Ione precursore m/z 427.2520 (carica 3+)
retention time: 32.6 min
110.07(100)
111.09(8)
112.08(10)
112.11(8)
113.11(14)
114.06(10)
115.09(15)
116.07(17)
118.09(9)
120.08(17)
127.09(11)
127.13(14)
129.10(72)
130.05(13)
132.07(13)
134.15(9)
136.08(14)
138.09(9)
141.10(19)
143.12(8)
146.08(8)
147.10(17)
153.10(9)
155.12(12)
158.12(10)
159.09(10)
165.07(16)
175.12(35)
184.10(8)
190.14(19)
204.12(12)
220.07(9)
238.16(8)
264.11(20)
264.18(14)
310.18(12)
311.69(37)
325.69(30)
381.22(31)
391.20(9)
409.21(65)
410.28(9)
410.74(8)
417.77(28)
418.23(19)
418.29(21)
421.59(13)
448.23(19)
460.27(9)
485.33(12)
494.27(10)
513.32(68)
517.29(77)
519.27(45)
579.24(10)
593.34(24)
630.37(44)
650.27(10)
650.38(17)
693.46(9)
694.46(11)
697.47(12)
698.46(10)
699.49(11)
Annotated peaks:
175.12  y(1) +R
460.27  y(3) +WV
517.29  y(4) +G
630.37  y(5) +L
513.32  b(5)
650.38  b(6) +H
325.69  b(6)++
410.74  b(8)++ +LG
110.07  imm. H
159.09  imm. W
ID: RVISGHLGWVR
Chance of being right: 0.99
PTMs: none
Backbone bonds with an ion: 5 of 10
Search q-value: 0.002
Protein match: Pleiotropic regulator 1 (PLRG1, O43660)
Residues: 198-208
Species: Homo sapiens
Stretches of unproven order: R1-G5, W9-V10

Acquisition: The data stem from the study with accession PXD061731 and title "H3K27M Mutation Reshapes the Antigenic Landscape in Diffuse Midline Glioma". The sample was taken from Homo sapiens. Conditions of this sample: strain: BT245; material: cells; genotype: H3K27M mutant (parental); health: diffuse midline glioma, H3K27-altered; treatment: untreated; medium: tumour stem medium; extract: HLA class I immunoprecipitation (W6/32). No enzymatic digestion preceded the measurement of these peptides. Which instrument and fragmentation? Orbitrap Exploris 480 and HCD.